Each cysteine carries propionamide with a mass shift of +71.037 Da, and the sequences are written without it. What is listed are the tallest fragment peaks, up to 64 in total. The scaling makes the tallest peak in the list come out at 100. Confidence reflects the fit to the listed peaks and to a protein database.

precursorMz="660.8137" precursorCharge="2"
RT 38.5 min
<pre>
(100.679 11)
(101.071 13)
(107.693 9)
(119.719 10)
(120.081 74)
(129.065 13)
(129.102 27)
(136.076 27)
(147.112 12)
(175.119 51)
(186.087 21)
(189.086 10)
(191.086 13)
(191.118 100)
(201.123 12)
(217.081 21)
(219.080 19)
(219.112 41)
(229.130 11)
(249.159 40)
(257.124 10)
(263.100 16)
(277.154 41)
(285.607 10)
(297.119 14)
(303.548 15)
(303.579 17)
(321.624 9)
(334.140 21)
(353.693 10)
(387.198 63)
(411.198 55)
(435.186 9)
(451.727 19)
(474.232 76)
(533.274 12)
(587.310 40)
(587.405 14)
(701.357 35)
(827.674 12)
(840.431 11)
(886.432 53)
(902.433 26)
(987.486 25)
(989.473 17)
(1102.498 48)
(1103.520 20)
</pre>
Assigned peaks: 175.12 is y1 +R; 387.20 is y3 +PD; 474.23 is y4 +S; 587.31 is y5 +L; 701.36 is y6 +N; 886.43 is y8 +GQ; 987.49 is y9 +T; 1102.50 is y10 +D; 219.11 is b2 +AF; 334.14 is b3 +D; 435.19 is b4 +T; 191.12 is a2; 186.09 is internal GQ; 189.09 is internal DT-CO; 201.12 is internal LS; 217.08 is internal DT; 263.10 is internal FD; 101.07 is immonium Q; 120.08 is immonium F
Rank 1: AFDTGQNLSPDR (confidence 0.99)
Modifications: none | Molecular formula: C55H85N17O21 | Theoretical neutral mass: 1319.6106 Da | Bonds covered: 8 of 11 | Source protein: Eukaryotic elongation factor 2 kinase (EEF2K, E1BEM1) | Organism: Bos taurus

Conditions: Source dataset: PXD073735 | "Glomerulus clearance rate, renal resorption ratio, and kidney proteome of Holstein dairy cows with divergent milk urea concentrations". The origin of the sample is Bos taurus. Conditions of this sample: strain: German Holstein; material: kidney cortex and medulla; medium: total mixed ration, 15% crude protein. Protease used: trypsin. Run on Q Exactive HF.